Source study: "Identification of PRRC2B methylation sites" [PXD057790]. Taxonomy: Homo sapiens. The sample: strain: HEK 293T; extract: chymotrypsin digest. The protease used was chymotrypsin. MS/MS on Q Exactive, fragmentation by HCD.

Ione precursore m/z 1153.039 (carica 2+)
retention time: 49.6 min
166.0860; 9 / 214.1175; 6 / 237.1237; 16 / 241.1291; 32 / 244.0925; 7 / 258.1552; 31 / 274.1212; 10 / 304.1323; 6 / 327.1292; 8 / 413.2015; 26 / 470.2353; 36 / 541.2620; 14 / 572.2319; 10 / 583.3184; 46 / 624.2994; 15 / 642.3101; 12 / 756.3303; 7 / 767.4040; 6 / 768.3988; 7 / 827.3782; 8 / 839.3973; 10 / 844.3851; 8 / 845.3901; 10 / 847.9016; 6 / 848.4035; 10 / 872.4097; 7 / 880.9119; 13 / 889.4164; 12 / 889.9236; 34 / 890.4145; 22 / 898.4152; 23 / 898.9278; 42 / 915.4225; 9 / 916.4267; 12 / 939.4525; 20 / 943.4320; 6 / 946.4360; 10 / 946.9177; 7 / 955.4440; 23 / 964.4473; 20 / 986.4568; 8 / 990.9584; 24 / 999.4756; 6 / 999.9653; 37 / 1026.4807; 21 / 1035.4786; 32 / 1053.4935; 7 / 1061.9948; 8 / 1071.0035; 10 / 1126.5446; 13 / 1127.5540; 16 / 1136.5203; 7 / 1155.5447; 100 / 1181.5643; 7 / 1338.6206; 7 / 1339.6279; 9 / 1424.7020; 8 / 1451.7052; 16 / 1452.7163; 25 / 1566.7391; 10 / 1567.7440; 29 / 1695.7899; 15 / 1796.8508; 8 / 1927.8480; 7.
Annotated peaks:
166.0860	y_1 +F
237.1237	y_2 +A
258.1552	b_2 +TR
470.2353	b_4 +PD
583.3184	b_5 +L
767.4040	b_7 +PS
939.4525	b_9 +GD
1026.4807	b_10 +S
1338.6206	b_13 +QPS
1451.7052	b_14 +L
1566.7391	b_15 +D
847.9016	b_16^2 +Q
241.1291	b_2-17
1136.5203	b_11-18
839.3973	b_16-17^2
889.4164	b_17-18^2
990.9584	b_19-17^2
1061.9948	b_21-17^2
214.1175	int. AAA
274.1212	int. MAA
304.1323	int. TMA
413.2015	int. DLPS
541.2620	int. PSLDQ
572.2319	int. PSGDSQ
642.3101	int. PSLDQT
848.4035	b_16^2 iso1
1339.6279	b_13 iso1
1452.7163	b_14 iso1
Likeliest peptide: TRPDLPSGDSQPSLDQTMAAAF
Confidence: almost certain
Runners-up: none in contention
Modified residues: none; Monoisotopic mass: 2304.0692 Da; Protein match: Polypyrimidine tract-binding protein 1 (PTBP1, P26599); Species: Homo sapiens; Precursor neutral mass: 2304.063 Da; Order not shown by the fragments: T1-R2, P3-D4, P6-S7, G8-D9, Q11-S13, T17-A20